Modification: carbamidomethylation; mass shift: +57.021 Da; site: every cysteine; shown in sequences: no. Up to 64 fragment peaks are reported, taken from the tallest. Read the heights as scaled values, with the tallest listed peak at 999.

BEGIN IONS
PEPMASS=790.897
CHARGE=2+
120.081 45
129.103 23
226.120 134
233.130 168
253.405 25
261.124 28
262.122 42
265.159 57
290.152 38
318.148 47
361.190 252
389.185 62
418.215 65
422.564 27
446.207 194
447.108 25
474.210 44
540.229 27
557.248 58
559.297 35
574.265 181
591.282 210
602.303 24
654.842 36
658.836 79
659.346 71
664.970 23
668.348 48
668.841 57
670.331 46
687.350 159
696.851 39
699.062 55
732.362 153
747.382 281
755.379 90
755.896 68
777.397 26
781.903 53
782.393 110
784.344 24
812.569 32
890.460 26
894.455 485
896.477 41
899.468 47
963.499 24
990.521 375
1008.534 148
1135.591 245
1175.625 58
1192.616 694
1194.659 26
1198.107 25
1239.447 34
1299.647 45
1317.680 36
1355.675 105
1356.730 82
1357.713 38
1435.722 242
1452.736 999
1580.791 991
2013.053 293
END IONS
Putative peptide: AGPYGQIFRPDNFV 0.99
Modifications: none
Calculated monoisotopic mass: 1579.7783 Da
From protein: Tubulin beta chain (Btub, D9YM19)
Residues: 71-84
Measured neutral mass: 1579.779 Da
Specificity: one end was not made by the enzyme
Peak assignments: 1452.736 (y12); 1580.791 (precursor); 1192.616 (y10); 894.455 (y7); 990.521 (b9); 747.382 (y6); 361.190 (y3-H2O); 1135.591 (y9); 1435.722 (y12-NH3); 591.282 (y5); 446.207 (b5); 574.265 (b6); 233.130 (int(PY-CO)); 687.350 (b7); 732.362 (b13 2+); 226.120 (b3); 782.393 (precursor-NH3 2+); 1355.675 (y11); 755.379 (y13 2+); 658.836 (b12 2+); 389.185 (b4); 265.159 (y2); 781.903 (precursor-H2O 2+); 318.148 (int(GPY)); 670.331 (b7-NH3); 120.081 (imm. F); 262.122 (int(NF)); 559.297 (y9-H2O 2+); 261.124 (int(PY))

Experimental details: Sample species: Diplonema papillatum. Conditions of this sample: strain: ATCC 50162; material: cells; medium: ocean salt medium with 1% horse serum and 0.04% yeast extract; time: late exponential phase. Protein digestion was performed with trypsin. MS used: LTQ Orbitrap Elite. Charge deconvolution was applied to those fragments whose charge was readable.